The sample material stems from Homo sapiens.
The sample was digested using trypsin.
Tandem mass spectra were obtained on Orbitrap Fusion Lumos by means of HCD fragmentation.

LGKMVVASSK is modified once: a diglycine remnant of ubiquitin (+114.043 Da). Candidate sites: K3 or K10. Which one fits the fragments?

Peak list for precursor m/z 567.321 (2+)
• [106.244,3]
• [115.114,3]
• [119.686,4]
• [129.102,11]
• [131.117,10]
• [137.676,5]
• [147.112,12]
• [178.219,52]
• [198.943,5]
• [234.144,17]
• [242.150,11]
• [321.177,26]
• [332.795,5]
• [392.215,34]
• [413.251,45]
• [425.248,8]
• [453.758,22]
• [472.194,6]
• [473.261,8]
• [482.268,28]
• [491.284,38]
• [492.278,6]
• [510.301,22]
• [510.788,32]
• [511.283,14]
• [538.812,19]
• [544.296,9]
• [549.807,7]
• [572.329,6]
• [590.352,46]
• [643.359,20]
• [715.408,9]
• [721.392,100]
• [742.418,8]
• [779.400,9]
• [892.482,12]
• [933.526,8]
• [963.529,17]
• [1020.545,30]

The ion evidence from b3 at 413.251, y6 at 590.352 and y7 at 721.392 matches a modified K3 and not a modification on K10. The position is K3, as in LGK[+114.0429]MVVASSK.

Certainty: very strong, 99%
Matched peaks:
* 129.102 = y1-18
* 147.112 = y1
* 234.144 = y2
* 321.177 = y3
* 392.215 = y4
* 413.251 = b3
* 473.261 = y8-18^2
* 482.268 = y8^2
* 491.284 = y5
* 544.296 = b4
* 590.352 = y6
* 643.359 = b5
* 721.392 = y7
* 963.529 = y8
* 1020.545 = y9